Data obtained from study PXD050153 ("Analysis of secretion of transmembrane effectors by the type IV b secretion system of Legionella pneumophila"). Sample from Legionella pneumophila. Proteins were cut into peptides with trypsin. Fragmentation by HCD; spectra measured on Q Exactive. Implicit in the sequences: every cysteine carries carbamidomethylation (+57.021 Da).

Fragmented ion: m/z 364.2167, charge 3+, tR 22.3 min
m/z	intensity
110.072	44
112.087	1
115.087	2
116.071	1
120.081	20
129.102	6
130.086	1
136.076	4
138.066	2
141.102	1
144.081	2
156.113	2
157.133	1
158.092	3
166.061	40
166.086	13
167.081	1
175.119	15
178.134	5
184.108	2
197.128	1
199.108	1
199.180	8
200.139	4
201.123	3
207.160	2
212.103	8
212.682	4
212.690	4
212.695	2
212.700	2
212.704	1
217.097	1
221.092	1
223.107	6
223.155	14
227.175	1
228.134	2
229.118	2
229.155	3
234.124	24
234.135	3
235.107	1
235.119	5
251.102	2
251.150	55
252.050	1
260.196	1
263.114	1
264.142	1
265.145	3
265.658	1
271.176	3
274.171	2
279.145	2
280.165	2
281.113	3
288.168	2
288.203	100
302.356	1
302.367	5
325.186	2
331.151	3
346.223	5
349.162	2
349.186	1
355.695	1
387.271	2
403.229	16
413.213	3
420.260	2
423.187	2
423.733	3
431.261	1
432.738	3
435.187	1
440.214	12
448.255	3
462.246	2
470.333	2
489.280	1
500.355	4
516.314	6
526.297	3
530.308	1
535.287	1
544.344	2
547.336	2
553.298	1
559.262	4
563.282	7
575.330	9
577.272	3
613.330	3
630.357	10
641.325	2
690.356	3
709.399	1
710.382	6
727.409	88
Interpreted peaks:
- 110.072: imm. H
- 112.087: imm. R-17
- 158.092: y1-17
- 175.119: y1
- 184.108: internal PN-28
- 199.180: a2
- 200.139: internal NI-28
- 201.123: internal ID-28
- 212.103: internal PN
- 223.155: internal IH-28
- 227.175: b2
- 228.134: internal NI
- 229.118: internal ID
- 235.119: internal HP
- 251.150: internal IH
- 271.176: y2-17
- 288.168: b5(2+)
- 288.203: y2
- 325.186: internal PNI
- 346.223: b3-18
- 349.162: internal HPN
- 355.695: y6-17(2+)
- 403.229: y3
- 423.733: y7-18(2+)
- 432.738: y7(2+)
- 440.214: internal PNID
- 462.246: internal IHPN
- 489.280: y8(2+)
- 516.314: y4
- 547.336: a5
- 553.298: internal PNIDI
- 575.330: b5
- 613.330: y5-17
- 630.357: y5
- 709.399: y6-18
- 710.382: y6-17
- 727.409: y6
Candidate: IIHPNIDIR
Conf.: 99%
Modified residues: none | Theoretical neutral mass: 1089.6295 Da | Precursor error: -1.1 ppm | Explained intensity: 65% | Cleavages seen: 8 of 8 | Observed mass: 1089.628 Da